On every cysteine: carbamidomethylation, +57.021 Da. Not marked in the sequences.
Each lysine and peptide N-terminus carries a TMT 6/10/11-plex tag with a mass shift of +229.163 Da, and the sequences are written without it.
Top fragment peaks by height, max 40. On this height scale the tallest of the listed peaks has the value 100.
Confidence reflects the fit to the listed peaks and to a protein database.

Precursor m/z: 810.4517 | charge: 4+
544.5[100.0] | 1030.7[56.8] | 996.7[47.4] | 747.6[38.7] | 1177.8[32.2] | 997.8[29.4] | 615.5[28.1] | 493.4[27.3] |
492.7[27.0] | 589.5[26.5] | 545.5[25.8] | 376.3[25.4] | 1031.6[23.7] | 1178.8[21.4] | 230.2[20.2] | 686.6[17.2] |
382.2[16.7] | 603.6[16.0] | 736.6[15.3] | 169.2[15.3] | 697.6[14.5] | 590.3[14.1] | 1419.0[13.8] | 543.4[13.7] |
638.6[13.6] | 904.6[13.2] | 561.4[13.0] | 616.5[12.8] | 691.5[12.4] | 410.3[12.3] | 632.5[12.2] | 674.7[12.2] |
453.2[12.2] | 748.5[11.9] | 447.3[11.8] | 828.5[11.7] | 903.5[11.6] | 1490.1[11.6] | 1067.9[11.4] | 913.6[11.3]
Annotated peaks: 544.5: y3 | 1030.7: b8 | 996.7: y9 | 747.6: b5 | 1177.8: b9 | 997.8: y9 iso1 | 615.5: y4 | 589.5: b9 2+ | 545.5: y3 iso1 | 376.3: y1 | 1178.8: b9 iso1 | 686.6: y5 | 1419.0: b12 | 543.4: b3-H2O | 561.4: b3 | 616.5: y4 iso1 | 632.5: b4 | 674.7: b11 2+ | 748.5: b5 iso1 | 447.3: y2 | 828.5: y7 | 1067.9: y10
Likeliest peptide: AFLADPS(fo)AFVAAAPVAAATTAAPAAAAAPAK
How sure: moderate, 80%
Close rivals: none of these - very low, 20%
Measured neutral mass: 3237.778 Da

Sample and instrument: The biological source of the sample is Homo sapiens. Enzymatic digestion was performed using trypsin. Mass spectrometer Orbitrap Fusion, fragmentation HCD. The fragment scans are low resolution (about ±0.5 m/z).